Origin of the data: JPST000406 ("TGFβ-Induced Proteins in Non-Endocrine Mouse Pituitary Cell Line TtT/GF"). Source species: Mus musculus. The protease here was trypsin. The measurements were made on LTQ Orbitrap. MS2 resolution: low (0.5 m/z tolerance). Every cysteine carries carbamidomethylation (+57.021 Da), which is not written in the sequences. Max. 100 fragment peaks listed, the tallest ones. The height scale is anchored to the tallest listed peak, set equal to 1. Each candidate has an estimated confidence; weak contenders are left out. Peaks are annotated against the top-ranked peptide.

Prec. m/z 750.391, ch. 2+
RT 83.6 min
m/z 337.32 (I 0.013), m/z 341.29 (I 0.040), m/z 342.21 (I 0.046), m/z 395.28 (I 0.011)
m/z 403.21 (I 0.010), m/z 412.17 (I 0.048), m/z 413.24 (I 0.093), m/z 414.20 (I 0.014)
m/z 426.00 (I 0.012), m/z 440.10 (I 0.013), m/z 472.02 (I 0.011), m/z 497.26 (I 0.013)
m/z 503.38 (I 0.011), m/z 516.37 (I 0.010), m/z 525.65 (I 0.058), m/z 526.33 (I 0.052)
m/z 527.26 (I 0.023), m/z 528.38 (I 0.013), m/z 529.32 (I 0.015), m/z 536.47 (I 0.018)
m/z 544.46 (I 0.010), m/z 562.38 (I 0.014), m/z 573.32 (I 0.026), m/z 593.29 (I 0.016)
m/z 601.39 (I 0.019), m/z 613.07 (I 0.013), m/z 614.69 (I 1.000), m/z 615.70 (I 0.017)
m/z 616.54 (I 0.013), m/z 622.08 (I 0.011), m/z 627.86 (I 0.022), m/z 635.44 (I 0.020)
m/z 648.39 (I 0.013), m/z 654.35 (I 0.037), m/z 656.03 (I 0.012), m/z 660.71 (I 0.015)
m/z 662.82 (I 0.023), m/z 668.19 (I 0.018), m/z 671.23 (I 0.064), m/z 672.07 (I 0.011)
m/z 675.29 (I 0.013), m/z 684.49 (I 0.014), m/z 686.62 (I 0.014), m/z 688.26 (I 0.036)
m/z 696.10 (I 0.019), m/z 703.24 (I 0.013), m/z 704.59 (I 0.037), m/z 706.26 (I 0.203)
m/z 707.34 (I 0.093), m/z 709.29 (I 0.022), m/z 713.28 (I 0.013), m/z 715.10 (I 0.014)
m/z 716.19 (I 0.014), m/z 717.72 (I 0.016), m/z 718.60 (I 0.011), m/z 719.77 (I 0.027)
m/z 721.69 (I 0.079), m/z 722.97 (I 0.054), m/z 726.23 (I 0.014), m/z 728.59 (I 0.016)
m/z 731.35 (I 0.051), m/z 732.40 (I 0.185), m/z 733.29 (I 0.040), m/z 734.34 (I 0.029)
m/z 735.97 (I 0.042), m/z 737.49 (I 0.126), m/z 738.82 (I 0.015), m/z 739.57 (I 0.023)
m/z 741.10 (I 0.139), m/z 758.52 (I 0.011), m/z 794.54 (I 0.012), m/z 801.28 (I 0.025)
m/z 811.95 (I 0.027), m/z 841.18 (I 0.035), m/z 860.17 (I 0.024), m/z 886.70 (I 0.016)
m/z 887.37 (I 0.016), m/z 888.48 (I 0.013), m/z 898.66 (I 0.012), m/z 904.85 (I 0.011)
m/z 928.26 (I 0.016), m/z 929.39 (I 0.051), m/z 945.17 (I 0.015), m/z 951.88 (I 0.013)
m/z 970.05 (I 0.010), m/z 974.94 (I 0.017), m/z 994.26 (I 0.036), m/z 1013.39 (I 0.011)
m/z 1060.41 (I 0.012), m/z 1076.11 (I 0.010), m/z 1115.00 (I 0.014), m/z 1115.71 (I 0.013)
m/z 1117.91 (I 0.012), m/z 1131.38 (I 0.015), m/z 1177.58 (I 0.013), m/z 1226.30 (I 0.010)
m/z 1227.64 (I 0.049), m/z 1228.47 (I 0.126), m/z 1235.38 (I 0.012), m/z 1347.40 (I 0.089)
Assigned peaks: a5+ 412.17, y3+ 413.24, y3+ iso1 414.20, y4+ 573.32, y10++ 614.69, y5+ 688.26, parent-H2O++ 741.10, y6+ 801.28, y7+ 929.39, y10+ 1228.47, b12+ 1347.40
Putative IDs:
1. SAIPAMQLDCFIK[Label:13C(6)] 0.99
Mods: a heavy SILAC label on K13; Molecular formula: C60[13C]6H108N16O19S2; Theoretical neutral mass: 1498.7619 Da; Share of listed intensity explained: 41%; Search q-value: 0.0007; Protein's organism: Mus musculus; Neutral mass: 1498.767 Da